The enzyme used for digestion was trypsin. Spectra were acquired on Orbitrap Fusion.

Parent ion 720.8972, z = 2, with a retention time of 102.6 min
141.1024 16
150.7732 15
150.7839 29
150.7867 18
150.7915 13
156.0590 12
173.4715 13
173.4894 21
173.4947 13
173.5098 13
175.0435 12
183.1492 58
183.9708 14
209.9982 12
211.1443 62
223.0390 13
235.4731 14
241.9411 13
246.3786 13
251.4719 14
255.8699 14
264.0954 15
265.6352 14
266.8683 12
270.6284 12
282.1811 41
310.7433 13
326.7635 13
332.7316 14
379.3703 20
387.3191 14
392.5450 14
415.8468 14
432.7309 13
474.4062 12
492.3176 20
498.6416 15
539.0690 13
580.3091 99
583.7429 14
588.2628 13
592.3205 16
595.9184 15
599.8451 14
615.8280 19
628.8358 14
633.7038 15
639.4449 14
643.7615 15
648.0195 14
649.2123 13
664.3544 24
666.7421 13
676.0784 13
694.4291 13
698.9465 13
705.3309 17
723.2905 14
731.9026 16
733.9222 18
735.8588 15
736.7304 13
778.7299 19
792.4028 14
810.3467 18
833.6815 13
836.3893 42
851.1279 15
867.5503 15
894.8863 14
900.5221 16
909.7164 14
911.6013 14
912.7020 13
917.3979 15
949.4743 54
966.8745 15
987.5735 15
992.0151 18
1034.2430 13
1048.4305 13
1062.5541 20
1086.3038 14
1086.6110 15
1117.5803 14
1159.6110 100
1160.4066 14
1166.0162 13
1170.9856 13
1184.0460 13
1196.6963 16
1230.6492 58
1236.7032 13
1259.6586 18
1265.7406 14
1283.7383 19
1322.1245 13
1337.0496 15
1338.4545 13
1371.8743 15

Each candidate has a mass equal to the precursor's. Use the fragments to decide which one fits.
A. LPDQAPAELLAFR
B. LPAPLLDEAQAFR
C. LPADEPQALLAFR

Choice B (LPAPLLDEAQAFR). For the b and y ions, the match counts are 5 for A, 12 for B and 7 for C.

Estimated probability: 0.99
Fragment ions:
| m/z | ion |
|---|---|
| 183.1492 | a(2) |
| 211.1443 | b(2) |
| 282.1811 | b(3) |
| 492.3176 | b(5) |
| 580.3091 | y(10)²⁺ |
| 592.3205 | y(5) |
| 615.8280 | y(11)²⁺ |
| 664.3544 | y(12)²⁺ |
| 836.3893 | y(7) |
| 949.4743 | y(8) |
| 1062.5541 | y(9) |
| 1159.6110 | y(10) |
| 1230.6492 | y(11) |